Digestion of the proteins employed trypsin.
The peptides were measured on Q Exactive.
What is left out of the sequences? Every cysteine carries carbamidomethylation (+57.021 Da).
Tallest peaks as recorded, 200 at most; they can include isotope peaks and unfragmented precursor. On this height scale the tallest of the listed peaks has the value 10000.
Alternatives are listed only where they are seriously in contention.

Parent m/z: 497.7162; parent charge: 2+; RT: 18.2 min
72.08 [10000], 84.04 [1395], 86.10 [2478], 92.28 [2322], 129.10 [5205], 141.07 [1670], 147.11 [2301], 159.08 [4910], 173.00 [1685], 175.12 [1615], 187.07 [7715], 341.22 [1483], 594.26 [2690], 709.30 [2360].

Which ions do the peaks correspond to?
| m/z | ion |
|---|---|
| 72.08 | Imm-V |
| 84.04 | Imm-E-H2O |
| 159.08 | a2 |
| 175.12 | y1 |
| 187.07 | b2 |
| 594.26 | y5 |
| 709.30 | y6 |

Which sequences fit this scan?
1) GEVDSACTR - confident

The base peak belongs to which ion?
The peak at m/z 72.08 is the ion Imm-V, which here means the immonium ion of valine.